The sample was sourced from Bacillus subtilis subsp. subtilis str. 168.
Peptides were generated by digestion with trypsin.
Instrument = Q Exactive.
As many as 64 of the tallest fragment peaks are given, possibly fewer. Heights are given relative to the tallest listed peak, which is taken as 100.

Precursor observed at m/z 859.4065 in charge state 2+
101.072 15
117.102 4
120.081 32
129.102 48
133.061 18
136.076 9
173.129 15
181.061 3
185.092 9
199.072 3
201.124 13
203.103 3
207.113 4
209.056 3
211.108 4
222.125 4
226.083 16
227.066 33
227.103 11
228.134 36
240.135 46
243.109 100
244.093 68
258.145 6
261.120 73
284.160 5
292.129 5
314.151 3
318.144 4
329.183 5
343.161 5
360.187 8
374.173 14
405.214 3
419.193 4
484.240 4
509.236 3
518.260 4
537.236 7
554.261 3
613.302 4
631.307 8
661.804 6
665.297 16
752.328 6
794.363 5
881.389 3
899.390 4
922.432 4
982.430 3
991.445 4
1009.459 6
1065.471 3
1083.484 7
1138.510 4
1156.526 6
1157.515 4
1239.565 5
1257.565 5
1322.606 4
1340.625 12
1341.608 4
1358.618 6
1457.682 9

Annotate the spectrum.
imm. Q at 101.072 | imm. F at 120.081 | y1 at 133.061 | imm. Y at 136.076 | int. TV-CO at 173.129 | int. TT-H2O at 185.092 | int. TV at 201.124 | int. TT at 203.103 | int. PE at 227.103 | int. VQ at 228.134 | b2-H2O at 240.135 | y2-H2O at 243.109 | y2-NH3 at 244.093 | b2 at 258.145 | y2 at 261.120 | int. YQ at 292.129 | int. TVQ at 329.183 | y3-NH3 at 343.161 | y3 at 360.187 | int. PEF at 374.173 | b4 at 484.240 | int. PEFY at 537.236 | b5-H2O at 613.302 | b5 at 631.307 | int. PEFYQS at 752.328 | b6 at 794.363 | b7 at 922.432 | b8-H2O at 991.445 | b8 at 1009.459 | b9-H2O at 1138.510 | b9 at 1156.526 | b10-H2O at 1239.565 | b10 at 1257.565 | b11-H2O at 1340.625 | b11-NH3 at 1341.608 | b11 at 1358.618 | b12 at 1457.682

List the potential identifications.
EKPEFYQSFTTVQN
Est. probability: 0.99
Competing matches: none

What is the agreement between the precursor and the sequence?
The calculated value is m/z 859.4070, and the resulting error is -0.6 ppm.